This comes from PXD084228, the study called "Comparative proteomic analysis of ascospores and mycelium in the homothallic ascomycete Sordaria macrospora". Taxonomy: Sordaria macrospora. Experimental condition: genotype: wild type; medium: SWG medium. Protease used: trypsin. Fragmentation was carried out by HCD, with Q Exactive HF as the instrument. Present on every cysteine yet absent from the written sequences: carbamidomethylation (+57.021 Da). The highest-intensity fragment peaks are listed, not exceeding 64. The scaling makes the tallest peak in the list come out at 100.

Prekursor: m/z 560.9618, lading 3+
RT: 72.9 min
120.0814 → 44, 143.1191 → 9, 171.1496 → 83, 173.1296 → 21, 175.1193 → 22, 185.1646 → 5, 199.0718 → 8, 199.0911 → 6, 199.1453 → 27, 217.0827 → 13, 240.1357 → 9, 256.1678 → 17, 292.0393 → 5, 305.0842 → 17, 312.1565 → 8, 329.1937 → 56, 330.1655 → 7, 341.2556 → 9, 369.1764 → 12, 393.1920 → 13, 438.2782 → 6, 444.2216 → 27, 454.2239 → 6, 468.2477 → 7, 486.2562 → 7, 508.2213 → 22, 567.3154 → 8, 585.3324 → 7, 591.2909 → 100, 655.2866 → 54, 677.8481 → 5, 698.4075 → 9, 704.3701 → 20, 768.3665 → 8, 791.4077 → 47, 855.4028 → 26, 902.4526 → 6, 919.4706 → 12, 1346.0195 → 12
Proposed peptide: VVGLSEIQSIFDAM(+15.99)R
Match probability: 99%
PTMs: oxidation on M14 | Mass error: +4.9 ppm | Explained intensity: 82% | Bond coverage: 11 of 14 | Organism: Sordaria macrospora | Neutral mass: 1679.864 Da
Fragment matches:
175.1193  y1
393.1920  y3
508.2213  y4
655.2866  y5
768.3665  y6
855.4028  y7
791.4077  y14^2+
199.1453  b2
256.1678  b3
585.3324  b6
698.4075  b7
329.1937  y3-CH4SO
444.2216  y4-CH4SO
591.2909  y5-CH4SO
704.3701  y6-CH4SO
919.4706  y8-CH4SO
438.2782  b5-H2O
567.3154  b6-H2O
171.1496  a2
199.0718  SE-H2O internal
217.0827  SE internal
312.1565  LSE-H2O internal
330.1655  LSE internal
120.0814  immonium F